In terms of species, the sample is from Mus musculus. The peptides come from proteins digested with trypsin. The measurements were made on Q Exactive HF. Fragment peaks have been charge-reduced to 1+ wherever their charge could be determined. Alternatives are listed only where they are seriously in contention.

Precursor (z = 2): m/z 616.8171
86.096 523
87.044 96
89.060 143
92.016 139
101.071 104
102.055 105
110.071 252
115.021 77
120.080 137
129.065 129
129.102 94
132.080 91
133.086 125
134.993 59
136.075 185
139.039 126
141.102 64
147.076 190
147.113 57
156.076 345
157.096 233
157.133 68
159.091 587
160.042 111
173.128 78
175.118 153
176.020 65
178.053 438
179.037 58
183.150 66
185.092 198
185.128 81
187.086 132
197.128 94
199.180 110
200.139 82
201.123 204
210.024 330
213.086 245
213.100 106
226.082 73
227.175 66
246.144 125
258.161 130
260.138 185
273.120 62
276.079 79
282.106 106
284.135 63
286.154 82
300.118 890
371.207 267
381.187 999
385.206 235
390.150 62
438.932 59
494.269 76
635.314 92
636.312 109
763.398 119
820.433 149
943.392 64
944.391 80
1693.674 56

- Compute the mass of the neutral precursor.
  The value is 1231.620 Da, the product of (m/z − 1.00728) and 2.

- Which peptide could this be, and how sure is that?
    SPDIGPTALPAGH (confident, 99%)

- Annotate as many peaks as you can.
  y1 +H 156.076 | y2 +G 213.100 | y3 +A 284.135 | y4 +P 381.187 | y5 +L 494.269 | y9 820.433 | b2 +SP 185.092 | b3 +D 300.118 | b3-H2O 282.106 | a2 157.096 | immonium L/I 86.096 | immonium H 110.071

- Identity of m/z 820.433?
  Ion y9 is the peak at m/z 820.433: the last 9 residues (GPTALPAGH), charge 1+.